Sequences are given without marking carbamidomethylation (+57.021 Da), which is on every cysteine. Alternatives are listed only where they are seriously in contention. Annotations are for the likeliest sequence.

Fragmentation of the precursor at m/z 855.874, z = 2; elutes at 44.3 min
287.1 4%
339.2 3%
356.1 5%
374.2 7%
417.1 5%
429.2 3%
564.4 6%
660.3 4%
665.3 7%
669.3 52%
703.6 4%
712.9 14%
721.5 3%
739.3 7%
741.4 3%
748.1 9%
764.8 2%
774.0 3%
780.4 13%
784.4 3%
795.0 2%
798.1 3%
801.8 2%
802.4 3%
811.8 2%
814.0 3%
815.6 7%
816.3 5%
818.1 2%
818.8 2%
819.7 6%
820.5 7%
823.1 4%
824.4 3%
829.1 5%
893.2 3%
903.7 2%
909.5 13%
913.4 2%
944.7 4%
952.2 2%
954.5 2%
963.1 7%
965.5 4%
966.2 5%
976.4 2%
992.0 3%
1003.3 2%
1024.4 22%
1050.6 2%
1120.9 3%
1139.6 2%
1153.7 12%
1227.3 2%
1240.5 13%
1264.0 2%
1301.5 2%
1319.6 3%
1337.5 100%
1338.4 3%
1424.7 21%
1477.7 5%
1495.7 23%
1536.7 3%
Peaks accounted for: {"417.1": "y(3) +ELR", "564.4": "y(4) +F", "665.3": "y(5) +T", "780.4": "y(6) +D", "909.5": "y(7) +E", "1024.4": "y(8) +D", "1240.5": "y(10) +SE", "1337.5": "y(11) +P", "1424.7": "y(12) +S", "712.9": "y(12)^2", "1495.7": "y(13) +A", "748.1": "y(13)^2", "287.1": "b(3) +SQA", "374.2": "b(4) +S", "802.4": "b(8)", "1536.7": "b(14)", "1319.6": "y(11)-H2O", "1477.7": "y(13)-H2O", "356.1": "b(4)-H2O", "784.4": "b(8)-H2O", "913.4": "b(9)-H2O", "669.3": "y(11)^2 or b(7)-H2O", "1338.4": "y(11)+i"}
Best match: SQASPSEDEDTFELR, 0.99
Modified residues: none
Formula: C70H107N19O31
Calculated monoisotopic mass: 1709.7380 Da
Order taken from the database: S1-Q2, S6-E7, E13-L14

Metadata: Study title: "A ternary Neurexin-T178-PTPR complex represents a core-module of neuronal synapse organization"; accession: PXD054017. The study covers Mus musculus and Rattus norvegicus. The sample: material: brain membrane fraction; treatment: affinity purification with anti-XKR6; method: Orbitrap Elite, CID top10. The peptides come from proteins digested with trypsin. MS2 resolution: low (0.5 m/z tolerance).